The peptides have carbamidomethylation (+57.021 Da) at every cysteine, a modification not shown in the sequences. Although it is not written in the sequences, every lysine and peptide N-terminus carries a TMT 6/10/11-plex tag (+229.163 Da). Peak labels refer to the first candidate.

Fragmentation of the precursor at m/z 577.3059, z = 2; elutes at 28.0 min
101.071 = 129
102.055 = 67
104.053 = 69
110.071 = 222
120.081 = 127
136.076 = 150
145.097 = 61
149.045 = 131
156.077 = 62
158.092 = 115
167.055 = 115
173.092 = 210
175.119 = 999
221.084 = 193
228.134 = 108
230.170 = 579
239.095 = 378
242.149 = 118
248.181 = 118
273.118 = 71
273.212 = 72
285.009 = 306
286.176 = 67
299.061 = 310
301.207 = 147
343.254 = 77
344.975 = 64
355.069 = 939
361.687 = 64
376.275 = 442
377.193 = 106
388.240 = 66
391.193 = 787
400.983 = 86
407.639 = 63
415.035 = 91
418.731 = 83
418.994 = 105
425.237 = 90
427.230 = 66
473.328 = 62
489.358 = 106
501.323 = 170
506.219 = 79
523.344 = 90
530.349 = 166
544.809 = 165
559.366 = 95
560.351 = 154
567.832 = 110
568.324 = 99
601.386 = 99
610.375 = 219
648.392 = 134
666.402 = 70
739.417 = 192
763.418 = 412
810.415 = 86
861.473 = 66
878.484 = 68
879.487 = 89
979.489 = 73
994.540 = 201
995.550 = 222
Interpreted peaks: {"y1": 175.119, "y3": 391.193, "y4": 506.219, "b1": 301.207, "b2": 388.240, "b3": 501.323, "b4": 648.392, "b5": 763.418, "b7": 979.489, "y1-NH3": 158.092, "y2-NH3": 273.118, "a1": 273.212, "a3": 473.328, "Imm-F": 120.081, "intact tag": 230.170}
Suggested sequence: ASLFN(deam)TDR
Estimated probability: 0.99
Modifications: deamidation on N5
Elemental formula: C47[13C]4H81N12[15N]O17
Error: -0.5 ppm
Explained intensity: 34%
Backbone bonds with an ion: 6 of 7

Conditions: This one is from Oceanidesulfovibrio marinus. Proteolysis: trypsin. Instrument and fragmentation method: Q Exactive Plus, HCD.